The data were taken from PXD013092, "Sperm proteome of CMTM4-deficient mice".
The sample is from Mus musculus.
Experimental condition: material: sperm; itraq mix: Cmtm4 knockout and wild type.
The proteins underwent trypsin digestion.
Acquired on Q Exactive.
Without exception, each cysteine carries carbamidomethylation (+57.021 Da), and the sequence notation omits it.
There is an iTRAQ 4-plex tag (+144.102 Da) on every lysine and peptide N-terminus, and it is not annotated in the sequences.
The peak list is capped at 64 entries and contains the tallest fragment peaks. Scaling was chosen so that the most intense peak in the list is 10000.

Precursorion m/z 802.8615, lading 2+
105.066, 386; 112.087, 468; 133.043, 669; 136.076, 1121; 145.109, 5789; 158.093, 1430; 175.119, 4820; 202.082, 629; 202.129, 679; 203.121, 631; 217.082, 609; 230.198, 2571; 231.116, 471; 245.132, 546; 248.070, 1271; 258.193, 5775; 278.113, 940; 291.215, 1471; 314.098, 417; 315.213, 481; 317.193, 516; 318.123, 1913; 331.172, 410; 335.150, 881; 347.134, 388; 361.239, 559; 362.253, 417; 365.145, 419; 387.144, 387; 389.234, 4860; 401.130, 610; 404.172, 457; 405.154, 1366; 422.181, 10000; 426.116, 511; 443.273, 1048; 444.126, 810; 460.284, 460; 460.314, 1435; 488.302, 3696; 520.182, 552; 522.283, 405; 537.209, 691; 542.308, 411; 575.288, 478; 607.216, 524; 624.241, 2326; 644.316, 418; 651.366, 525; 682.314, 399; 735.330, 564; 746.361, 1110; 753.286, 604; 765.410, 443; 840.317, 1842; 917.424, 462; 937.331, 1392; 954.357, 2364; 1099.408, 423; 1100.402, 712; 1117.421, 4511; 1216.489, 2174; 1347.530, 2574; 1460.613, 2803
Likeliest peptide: LMVYNSESDSCR
Probability correct: 0.99
Other contenders: none close
Modified residues: only the fixed ones | Theoretical neutral mass: 1603.7092 Da | Precursor mass error: -0.5 ppm | Share of listed intensity explained: 81% | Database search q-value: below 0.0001 | Taxon: Mus musculus | Order not shown by the fragments: none
Ion assignments:
- 422.181: y3
- 145.109: whole tag
- 258.193: b1
- 389.234: b2
- 175.119: y1
- 1117.421: y9
- 488.302: b3
- 1347.530: y11
- 230.198: a1
- 954.357: y8
- 624.241: y5
- 1216.489: y10
- 318.123: y2-NH3
- 840.317: y7
- 158.093: y1-NH3
- 937.331: y8-NH3
- 405.154: y3-NH3
- 248.070: SC internal
- 136.076: Imm-Y
- 278.113: YN internal
- 335.150: y2
- 1100.402: y9-NH3
- 537.209: y4
- 133.043: Imm-C(cam)
- 203.121: MV-CO internal
- 202.082: NS internal
- 217.082: SE internal
- 753.286: y6
- 361.239: a2
- 520.182: y4-NH3
- 651.366: b4
- 607.216: y5-NH3
- 231.116: MV internal
- 112.087: Imm-R-NH3
- 404.172: y3-H2O
- 765.410: b5
- 1099.408: y9-H2O
- 365.145: YNS internal
- 347.134: YNS-H2O internal